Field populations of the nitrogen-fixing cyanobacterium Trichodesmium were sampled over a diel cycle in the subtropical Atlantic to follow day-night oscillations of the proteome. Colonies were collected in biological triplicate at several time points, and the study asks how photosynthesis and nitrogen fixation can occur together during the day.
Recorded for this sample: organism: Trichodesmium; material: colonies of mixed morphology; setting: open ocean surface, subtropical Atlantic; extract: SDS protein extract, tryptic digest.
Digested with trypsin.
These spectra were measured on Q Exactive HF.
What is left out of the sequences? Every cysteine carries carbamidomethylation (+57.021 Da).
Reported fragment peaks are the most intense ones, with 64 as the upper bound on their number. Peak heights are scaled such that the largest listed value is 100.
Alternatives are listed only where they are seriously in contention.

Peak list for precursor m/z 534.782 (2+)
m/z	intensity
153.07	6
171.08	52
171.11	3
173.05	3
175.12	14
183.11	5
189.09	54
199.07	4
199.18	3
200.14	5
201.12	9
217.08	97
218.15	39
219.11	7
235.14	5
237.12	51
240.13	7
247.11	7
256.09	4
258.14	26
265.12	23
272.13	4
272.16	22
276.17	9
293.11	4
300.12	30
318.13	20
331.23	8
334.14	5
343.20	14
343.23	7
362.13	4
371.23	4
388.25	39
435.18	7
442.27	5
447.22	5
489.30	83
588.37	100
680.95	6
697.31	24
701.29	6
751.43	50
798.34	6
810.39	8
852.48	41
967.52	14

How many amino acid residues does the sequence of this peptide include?
10 amino acid residues.

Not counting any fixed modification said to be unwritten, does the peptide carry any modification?
No modifications to list.

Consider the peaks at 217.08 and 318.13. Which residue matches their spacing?
The distance between the peaks is 101.05, which fits the residue mass of threonine (T), 101.05.

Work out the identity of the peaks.
y_2 +AK 218.15
y_3 +L 331.23
y_4 +G 388.25
y_5 +T 489.30
y_6 +V 588.37
y_7 +Y 751.43
y_8 +T 852.48
b_2 +TD 217.08
b_3 +T 318.13
y_2-H2O 200.14
y_2-NH3 201.12
y_4-NH3 371.23
b_2-H2O 199.07
b_3-H2O 300.12
a_2 189.09
internal GL 171.11
internal TY-CO 237.12
internal VTG-H2O 240.13
internal TY-H2O 247.11
internal VTG 258.14
internal TY 265.12
internal TGL 272.16
internal TGLA 343.20

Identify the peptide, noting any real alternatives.
TDTYVTGLAK
Reliability: near certain, 99%